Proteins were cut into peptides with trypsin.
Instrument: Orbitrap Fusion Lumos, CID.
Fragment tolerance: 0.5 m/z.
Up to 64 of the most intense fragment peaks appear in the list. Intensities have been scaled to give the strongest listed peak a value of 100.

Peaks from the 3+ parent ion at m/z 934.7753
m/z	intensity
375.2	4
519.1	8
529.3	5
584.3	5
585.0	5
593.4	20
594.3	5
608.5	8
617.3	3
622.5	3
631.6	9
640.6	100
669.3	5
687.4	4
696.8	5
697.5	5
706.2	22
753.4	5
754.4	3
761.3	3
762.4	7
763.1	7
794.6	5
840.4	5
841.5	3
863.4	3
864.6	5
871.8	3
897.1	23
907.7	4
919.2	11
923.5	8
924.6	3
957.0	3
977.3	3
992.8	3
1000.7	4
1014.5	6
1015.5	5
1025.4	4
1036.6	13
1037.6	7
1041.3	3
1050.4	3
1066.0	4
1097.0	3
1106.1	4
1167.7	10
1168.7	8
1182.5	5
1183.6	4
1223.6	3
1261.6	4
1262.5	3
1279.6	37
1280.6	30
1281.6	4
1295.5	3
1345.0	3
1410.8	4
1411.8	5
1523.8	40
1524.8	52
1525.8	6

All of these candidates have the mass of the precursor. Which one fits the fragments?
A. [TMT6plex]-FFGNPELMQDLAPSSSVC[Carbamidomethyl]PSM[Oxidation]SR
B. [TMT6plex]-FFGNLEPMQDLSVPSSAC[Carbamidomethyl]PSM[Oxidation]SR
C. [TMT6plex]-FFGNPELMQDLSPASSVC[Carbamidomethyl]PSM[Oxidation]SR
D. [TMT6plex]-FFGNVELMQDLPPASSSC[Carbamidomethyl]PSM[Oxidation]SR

[TMT6plex]-FFGNVELMQDLPPASSSC[Carbamidomethyl]PSM[Oxidation]SR, candidate D.

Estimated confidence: 0.99
Assigned peaks: 519.1 -> b7(2+); 593.4 -> y5; 594.3 -> y5+i; 631.6 -> y12-H2O(2+); 640.6 -> y12(2+); 696.8 -> y13(2+); 706.2 -> b10(2+); 753.4 -> y6; 762.4 -> b11(2+); 794.6 -> b5; 840.4 -> y7; 841.5 -> y7+i; 923.5 -> b6; 924.6 -> b6+i; 1014.5 -> y9; 1015.5 -> y9+i; 1036.6 -> b7; 1037.6 -> b7+i; 1167.7 -> b8; 1168.7 -> b8+i; 1182.5 -> y11; 1183.6 -> y11+i; 1261.6 -> y12-H2O; 1279.6 -> y12; 1280.6 -> y12+i; 1410.8 -> b10; 1523.8 -> b11